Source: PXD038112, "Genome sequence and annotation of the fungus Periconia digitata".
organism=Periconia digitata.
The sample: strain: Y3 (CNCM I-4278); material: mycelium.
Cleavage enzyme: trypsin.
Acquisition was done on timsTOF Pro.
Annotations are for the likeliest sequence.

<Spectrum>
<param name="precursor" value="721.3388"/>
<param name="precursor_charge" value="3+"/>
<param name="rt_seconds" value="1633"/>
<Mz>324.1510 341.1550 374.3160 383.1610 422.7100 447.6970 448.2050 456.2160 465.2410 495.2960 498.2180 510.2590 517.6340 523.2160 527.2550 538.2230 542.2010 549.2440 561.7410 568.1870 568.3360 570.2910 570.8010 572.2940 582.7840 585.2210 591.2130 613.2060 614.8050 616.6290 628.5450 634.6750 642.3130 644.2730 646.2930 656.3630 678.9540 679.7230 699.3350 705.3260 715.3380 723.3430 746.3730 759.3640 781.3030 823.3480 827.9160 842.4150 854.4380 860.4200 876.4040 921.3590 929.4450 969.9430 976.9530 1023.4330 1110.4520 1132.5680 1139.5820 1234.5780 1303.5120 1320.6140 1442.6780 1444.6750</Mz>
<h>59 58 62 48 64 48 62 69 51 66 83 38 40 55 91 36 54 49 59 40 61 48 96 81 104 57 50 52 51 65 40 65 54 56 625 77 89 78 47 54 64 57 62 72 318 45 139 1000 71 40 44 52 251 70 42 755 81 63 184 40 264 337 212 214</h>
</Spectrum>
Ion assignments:
  549.24 y5
  646.29 y6 +P
  842.42 y8 +PV
  929.45 y9 +S
  1139.58 y11 +PL
  570.29 y11^2
  523.22 b5
  781.30 b7 +EE
  447.70 b8^2 +L
  1023.43 b9 +E
  1320.61 b12 +PLS
  456.22 y9-H2O^2
  715.34 precursor-H2O^3
Candidate peptides:
  AEHANEELEPLSPVPEGMGR (probable, 90%)
Modified residues: none; Theoretical neutral mass: 2161.0110 Da; Intensity explained: 51%; Cleavages seen: 8 of 19; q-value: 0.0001; Source protein: Copper transport protein (PDIGIT_LOCUS5638, A0A9W4UD99); Residues: 84-103; Measured neutral mass: 2160.995 Da; Residues whose order the peaks leave open: A1-N5, P10-L11, P13-V14, E16-R20